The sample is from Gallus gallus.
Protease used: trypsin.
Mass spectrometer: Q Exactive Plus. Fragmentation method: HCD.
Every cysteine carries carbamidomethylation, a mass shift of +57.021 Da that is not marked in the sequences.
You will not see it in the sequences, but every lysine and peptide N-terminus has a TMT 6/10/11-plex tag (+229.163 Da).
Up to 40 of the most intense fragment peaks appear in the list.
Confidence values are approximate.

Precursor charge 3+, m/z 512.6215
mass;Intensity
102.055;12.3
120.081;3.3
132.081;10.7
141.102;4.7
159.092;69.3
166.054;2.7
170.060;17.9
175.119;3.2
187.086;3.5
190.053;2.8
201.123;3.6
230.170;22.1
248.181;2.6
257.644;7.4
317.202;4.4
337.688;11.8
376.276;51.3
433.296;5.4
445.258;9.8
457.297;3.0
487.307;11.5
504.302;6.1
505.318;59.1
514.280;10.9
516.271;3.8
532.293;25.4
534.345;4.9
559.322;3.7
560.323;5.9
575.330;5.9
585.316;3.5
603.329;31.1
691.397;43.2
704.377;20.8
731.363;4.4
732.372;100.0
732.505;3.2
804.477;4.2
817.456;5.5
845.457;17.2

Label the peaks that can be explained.
376.276  y1+ +K
505.318  y2+ +E
691.397  y3+ +W
804.477  y4+ +I
317.202  b1+ +S
445.258  b2+ +Q
532.293  b3+ +S
603.329  b4+ +A
732.372  b5+ +E
845.457  b6+ +I
487.307  y2-H2O+
337.688  y3-NH3++
514.280  b3-H2O+
585.316  b4-H2O+
504.302  a3+
704.377  a5+
817.456  a6+
102.055  imm. E
159.092  imm. W
230.170  whole tag

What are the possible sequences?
{"SQSAEIWEK": "99%"}

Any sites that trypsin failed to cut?
Missed sites: 0.

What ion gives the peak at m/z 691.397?
The peak at m/z 691.397 is assigned to y3+, which represents the last 3 residues (WEK), charge 1+.

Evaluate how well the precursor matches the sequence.
m/z (calc) = 512.6205; error = +1.9 ppm.